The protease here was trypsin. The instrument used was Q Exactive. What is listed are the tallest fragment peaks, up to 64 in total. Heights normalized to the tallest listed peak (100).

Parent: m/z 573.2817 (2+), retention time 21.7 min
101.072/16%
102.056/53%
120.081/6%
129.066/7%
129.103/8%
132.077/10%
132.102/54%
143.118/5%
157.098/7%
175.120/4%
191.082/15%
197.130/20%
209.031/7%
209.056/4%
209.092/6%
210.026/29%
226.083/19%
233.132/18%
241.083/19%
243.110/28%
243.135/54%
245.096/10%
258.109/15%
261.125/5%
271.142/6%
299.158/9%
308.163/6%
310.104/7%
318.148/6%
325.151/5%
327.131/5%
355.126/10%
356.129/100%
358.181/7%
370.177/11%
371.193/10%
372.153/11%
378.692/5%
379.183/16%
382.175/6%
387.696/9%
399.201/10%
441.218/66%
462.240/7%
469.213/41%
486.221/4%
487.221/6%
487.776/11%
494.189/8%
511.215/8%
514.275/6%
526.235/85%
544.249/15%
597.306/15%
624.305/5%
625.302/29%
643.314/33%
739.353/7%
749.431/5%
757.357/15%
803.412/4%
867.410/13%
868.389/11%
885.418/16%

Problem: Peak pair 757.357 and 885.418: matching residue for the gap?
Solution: The spacing comes out at 128.061. That corresponds to glutamine (Q), residue mass 128.059.

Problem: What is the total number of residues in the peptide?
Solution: Residues: 10.

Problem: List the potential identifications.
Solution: EPM[Oxidation]IGVNQEL [almost certain, 99%]

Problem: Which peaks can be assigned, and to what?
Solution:
* 356.129 = b3-H2O
* 526.235 = b5-H2O
* 243.135 = y2-H2O
* 132.102 = y1
* 102.056 = a1
* 469.213 = b4-H2O
* 643.314 = b6
* 625.302 = b6-H2O
* 243.110 = internal NQ
* 101.072 = Imm-Q
* 885.418 = b8
* 757.357 = b7
* 544.249 = b5
* 258.109 = internal QE
* 867.410 = b8-H2O
* 372.153 = internal NQE
* 868.389 = b8-NH3
* 245.096 = internal PM[Oxidation]
* 399.201 = internal GVNQ
* 371.193 = y3-H2O
* 129.103 = internal GV-CO
* 358.181 = internal PM[Oxidation]I
* 157.098 = internal GV
* 739.353 = b7-H2O
* 487.221 = b4
* 209.092 = b2-H2O
* 271.142 = internal GVN
* 318.148 = internal M[Oxidation]IG
* 514.275 = internal PM[Oxidation]IGV
* 486.221 = y4-NH3